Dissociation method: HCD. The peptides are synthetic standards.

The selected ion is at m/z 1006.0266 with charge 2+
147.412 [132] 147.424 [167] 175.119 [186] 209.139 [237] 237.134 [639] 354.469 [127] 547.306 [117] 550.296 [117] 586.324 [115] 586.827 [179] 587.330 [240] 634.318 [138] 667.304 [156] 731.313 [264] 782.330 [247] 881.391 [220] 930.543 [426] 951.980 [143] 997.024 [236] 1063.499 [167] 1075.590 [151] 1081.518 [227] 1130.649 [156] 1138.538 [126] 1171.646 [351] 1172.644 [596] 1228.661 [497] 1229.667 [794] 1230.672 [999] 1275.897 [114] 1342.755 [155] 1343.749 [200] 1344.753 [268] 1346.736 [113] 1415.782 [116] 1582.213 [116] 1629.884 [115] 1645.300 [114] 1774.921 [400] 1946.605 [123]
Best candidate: HVTEEADVTVGPLIFLDR
Confidence: confident, 99%
Molecular formula: C90H143N23O29
Calculated mass: 2010.0422 Da
Precursor error: -1.8 ppm
Bond coverage: 9 of 17
Stretches of unproven order: H1-V2, T3-E5, T9-V10, P12-I14, F15-D17
Peak labels:
y1 175.119
a2 209.139
b2 237.134
y4 550.296
b6 667.304
b7 782.330
b8 881.391
y8 930.543
p-H2O²⁺ 997.024
b10-H2O 1063.499
b10 1081.518
y10 1130.649
b11 1138.538
y12 1344.753
y13 1415.782
y16 1774.921